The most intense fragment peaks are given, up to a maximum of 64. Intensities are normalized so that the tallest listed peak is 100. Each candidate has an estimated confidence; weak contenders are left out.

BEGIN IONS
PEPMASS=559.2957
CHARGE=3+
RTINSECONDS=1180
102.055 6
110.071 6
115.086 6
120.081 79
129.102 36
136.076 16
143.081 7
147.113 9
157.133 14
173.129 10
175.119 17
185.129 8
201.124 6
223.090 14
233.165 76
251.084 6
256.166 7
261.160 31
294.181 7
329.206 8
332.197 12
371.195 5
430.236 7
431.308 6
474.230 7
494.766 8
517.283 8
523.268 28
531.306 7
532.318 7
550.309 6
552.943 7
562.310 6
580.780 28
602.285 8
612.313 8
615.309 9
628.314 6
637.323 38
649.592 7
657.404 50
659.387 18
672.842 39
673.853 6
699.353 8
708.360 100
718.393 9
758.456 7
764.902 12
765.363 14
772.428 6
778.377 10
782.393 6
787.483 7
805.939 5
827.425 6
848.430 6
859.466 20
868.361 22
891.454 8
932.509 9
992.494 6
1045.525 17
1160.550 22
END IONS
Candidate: FLAALDGESDPEKKR
Conf.: 99%
Modifications: none
Calculated mass: 1674.8577 Da
Precursor mass error: +4.5 ppm
Backbone bonds with an ion: 11 of 14
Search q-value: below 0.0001
From protein: GMP synthase (glutamine-hydrolyzing) (Amuc_0738, B2UQ39)
Observed mass: 1674.865 Da
Annotation: {"102.055": "imm E", "115.086": "internal AA-CO", "120.081": "imm F", "143.081": "internal AA", "157.133": "internal LA-CO", "175.119": "y1+", "185.129": "internal LA", "233.165": "a2+", "256.166": "internal LAA", "261.160": "b2+", "329.206": "y5++", "332.197": "b3+", "371.195": "internal AALD", "430.236": "y7++", "431.308": "y3+", "523.268": "y9++", "580.780": "y10++", "628.314": "y11-H2O++", "637.323": "y11++", "657.404": "y5+", "672.842": "y12++", "699.353": "y13-H2O++", "708.360": "y13++", "764.902": "y14++", "772.428": "y6+", "859.466": "y7+", "1045.525": "y9+", "1160.550": "y10+"}
Likely interfering peptide: TERLDYLKDQLRK, 3+, precursor 559.98. Ions: y1+ 147.113, b5+ 615.309, y5+ 659.387, b6+ 778.377, y6+ 787.483, b7+ 891.454

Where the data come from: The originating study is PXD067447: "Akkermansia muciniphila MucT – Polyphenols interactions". The biological material was derived from Akkermansia muciniphila ATCC BAA-835. Experimental condition: strain: MucT (ATCC BAA-835); material: cells; medium: basal medium; treatment: vehicle control; time: 12 h. The proteins had been digested by trypsin. MS/MS on Orbitrap Exploris 480, fragmentation by HCD.